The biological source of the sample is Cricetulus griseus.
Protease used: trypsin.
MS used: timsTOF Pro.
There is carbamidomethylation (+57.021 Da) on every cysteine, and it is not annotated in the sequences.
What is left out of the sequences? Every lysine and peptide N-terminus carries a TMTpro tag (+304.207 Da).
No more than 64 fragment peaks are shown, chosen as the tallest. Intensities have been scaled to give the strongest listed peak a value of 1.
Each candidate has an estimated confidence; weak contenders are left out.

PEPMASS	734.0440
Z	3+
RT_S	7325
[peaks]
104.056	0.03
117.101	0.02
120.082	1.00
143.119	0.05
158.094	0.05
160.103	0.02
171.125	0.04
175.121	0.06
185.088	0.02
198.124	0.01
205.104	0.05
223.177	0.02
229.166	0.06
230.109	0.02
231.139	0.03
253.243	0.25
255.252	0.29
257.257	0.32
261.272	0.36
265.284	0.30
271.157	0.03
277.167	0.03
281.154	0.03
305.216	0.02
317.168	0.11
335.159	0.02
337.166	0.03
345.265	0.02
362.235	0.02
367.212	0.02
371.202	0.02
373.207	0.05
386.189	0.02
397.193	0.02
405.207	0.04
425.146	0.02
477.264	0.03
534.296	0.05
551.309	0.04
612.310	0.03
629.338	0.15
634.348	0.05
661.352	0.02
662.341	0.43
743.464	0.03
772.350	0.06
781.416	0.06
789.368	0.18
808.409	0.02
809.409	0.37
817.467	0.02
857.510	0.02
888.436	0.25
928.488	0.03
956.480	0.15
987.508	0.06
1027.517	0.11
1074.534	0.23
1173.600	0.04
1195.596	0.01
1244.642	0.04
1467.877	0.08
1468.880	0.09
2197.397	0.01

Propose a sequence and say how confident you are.
GDGQFFAVSVVCPQTGAR [0.99]

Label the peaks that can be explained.
- 175.121: y1
- 629.338: y6
- 789.368: y7
- 888.436: y8
- 987.508: y9
- 1074.534: y10
- 1173.600: y11
- 1244.642: y12
- 362.235: b1
- 477.264: b2
- 662.341: b4
- 809.409: b5
- 956.480: b6
- 1027.517: b7
- 158.094: y1-17
- 612.310: y6-17
- 772.350: y7-17
- 1195.596: b9-18
- 634.348: a4
- 781.416: a5
- 928.488: a6
- 120.082: imm F
- 305.216: whole tag

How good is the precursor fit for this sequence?
The expected m/z is 734.0429, making the error +1.6 ppm.

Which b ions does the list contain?
b1, b2, b4, b5, b6 and b7.